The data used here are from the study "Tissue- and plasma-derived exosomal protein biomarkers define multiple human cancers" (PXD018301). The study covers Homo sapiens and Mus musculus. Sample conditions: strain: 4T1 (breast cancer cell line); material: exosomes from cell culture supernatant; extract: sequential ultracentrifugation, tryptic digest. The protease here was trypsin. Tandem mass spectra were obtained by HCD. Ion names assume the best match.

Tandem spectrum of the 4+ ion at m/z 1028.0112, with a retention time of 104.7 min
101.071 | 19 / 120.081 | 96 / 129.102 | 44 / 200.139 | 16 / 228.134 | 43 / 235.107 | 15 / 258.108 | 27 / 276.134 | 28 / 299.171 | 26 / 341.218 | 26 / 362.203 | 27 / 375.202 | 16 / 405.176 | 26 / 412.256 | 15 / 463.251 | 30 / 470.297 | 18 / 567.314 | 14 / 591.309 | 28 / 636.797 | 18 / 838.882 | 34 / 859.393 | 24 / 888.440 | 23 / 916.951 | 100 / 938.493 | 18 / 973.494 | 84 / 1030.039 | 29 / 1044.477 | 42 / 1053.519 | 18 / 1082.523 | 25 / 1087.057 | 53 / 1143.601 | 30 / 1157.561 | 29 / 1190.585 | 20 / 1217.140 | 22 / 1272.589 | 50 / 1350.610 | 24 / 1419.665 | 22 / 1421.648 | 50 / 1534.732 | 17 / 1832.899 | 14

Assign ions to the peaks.
| m/z | ion |
|---|---|
| 101.071 | immonium Q |
| 120.081 | immonium F |
| 129.102 | y1-H2O |
| 200.139 | internal LN-CO |
| 228.134 | internal LN |
| 235.107 | internal SF |
| 258.108 | internal QE |
| 276.134 | internal FQ |
| 299.171 | internal GQL |
| 341.218 | internal LNL |
| 362.203 | y3 |
| 375.202 | internal FLN |
| 405.176 | internal FQE |
| 463.251 | y4 |
| 470.297 | b4 |
| 567.314 | b5-NH3 |
| 591.309 | y5 |
| 636.797 | b11^2+ |
| 838.882 | b14^2+ |
| 859.393 | b7 |
| 888.440 | y16^2+ |
| 916.951 | y17^2+ |
| 938.493 | y8 |
| 973.494 | y18^2+ |
| 1030.039 | y19^2+ |
| 1044.477 | b9 |
| 1053.519 | y9 |
| 1082.523 | b18^2+ |
| 1087.057 | y20^2+ |
| 1143.601 | y21^2+ |
| 1157.561 | b10 |
| 1190.585 | y10 |
| 1217.140 | y22^2+ |
| 1272.589 | b11 |
| 1350.610 | y11 |
| 1419.665 | b12 |
| 1421.648 | y12 |
| 1534.732 | y13 |
| 1832.899 | y17 |

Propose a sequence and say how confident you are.
KLDLNC[Carbamidomethyl]DGQLDFQEFLNLIGGLAIAC[Carbamidomethyl]HDSFIQTSQK (confident)

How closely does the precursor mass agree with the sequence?
Theoretical m/z 1028.0081; mass error +3.0 ppm.

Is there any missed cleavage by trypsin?
Yes: after K1 (1 in all).

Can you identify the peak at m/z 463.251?
m/z 463.251 is due to y4, that is, the last 4 residues (TSQK), charge 1+.

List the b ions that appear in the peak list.
b4, b7, b9, b10, b11, b12, b14 and b18.